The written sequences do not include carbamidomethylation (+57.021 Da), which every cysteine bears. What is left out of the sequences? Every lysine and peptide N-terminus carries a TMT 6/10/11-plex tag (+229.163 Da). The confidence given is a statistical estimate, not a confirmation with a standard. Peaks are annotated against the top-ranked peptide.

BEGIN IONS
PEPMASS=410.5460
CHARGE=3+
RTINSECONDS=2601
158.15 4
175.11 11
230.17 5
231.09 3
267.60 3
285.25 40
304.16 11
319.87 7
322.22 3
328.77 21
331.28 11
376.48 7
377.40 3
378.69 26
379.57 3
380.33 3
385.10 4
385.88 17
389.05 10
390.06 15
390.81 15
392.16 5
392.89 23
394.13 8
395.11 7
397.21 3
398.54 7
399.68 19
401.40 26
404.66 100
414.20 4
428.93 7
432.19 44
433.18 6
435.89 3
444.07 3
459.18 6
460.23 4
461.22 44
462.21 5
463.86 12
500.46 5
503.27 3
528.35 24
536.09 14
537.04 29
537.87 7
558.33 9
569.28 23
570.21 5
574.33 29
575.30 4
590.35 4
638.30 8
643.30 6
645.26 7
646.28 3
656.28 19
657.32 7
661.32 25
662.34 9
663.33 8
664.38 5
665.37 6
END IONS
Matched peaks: 175.11 y1 +R, 304.16 y2 +E, 432.19 y3 +Q, 569.28 y4 +H, 285.25 y4++, 656.28 y5 +S, 328.77 y5++, 461.22 b2 +CA, 574.33 b3 +L, 661.32 b4 +S, 331.28 b4++, 399.68 b5++ +H, 463.86 b6++ +Q, 528.35 b7++ +E, 414.20 y3-H2O, 390.81 b5-H2O++, 404.66 precursor-H2O+++, 462.21 b2 isotope, 570.21 y4 isotope, 575.30 b3 isotope, 657.32 y5 isotope, 662.34 b4 isotope
Sequence: CALSHQER - secure
Modifications: only the fixed ones
Chemical formula: C47[13C]4H85N16[15N]O16S
Theoretical neutral mass: 1228.6185 Da
Precursor mass error: -1.9 ppm
Bonds covered: 6 of 7
Neutral mass: 1228.616 Da
Stretches of unproven order: C1-A2

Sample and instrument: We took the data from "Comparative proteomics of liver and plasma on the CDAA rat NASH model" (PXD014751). Species: Rattus norvegicus. Sample conditions: strain: Han Wistar (RjHan:WI); time: 12 weeks on diet; diet: CDAA and CSAA animals mixed in one TMT plex. The protein sample was treated with trypsin for digestion. Spectra were acquired by CID fragmentation; the instrument was Orbitrap Fusion Lumos. Fragment m/z values are accurate only to about 0.5.